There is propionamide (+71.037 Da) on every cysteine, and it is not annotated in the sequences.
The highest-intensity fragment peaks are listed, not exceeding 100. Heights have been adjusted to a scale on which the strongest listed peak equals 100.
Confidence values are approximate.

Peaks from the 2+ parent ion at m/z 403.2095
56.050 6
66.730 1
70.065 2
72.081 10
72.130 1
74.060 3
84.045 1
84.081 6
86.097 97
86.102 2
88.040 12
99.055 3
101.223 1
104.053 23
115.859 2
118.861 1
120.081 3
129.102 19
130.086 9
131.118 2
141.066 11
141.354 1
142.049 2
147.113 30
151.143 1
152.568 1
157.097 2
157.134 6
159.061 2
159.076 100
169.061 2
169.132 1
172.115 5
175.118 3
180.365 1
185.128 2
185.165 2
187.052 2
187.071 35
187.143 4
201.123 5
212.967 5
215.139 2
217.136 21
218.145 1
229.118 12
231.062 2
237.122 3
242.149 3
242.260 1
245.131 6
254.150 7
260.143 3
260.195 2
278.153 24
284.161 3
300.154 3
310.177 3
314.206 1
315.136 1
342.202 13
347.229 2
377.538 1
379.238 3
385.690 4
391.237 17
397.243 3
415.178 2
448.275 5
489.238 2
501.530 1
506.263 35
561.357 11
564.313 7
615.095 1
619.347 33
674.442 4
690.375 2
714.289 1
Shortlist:
1) DAIDLMK (99%)
Modified residues: none; Formula: C34H60N8O12S; Monoisotopic mass: 804.4051 Da; Intensity explained: 77%; Cleavages seen: 5 of 6; Source protein: Biphenyl hydrolase like (BPHL, F1MFG7); Location: 132-138
Matched peaks: a2 = 159.076; imm(L/I) = 86.097; b2 = 187.071; y4 = 506.263; y5 = 619.347; y1 = 147.113; y2 = 278.153; imm(M) = 104.053; int(LM-CO) = 217.136; y1-H2O = 129.102; y3 = 391.237; int(IDL) = 342.202; int(ID) = 229.118; a1 = 88.040; y1-NH3 = 130.086; int(AI-CO) = 157.134; imm(K-NH3) = 84.081; int(LM) = 245.131; int(ID-CO) = 201.123; b3 = 300.154; y5(2+) = 310.177; y2-H2O = 260.143; y4-NH3 = 489.238; b4 = 415.178; int(AI) = 185.128; b2-H2O = 169.061

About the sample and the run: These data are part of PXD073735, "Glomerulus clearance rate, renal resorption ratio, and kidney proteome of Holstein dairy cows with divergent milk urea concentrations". Biological source: Bos taurus. Conditions of this sample: strain: German Holstein; material: kidney cortex and medulla; medium: total mixed ration, 15% crude protein. Enzyme used for proteolysis: trypsin. The peptides were measured on Q Exactive HF.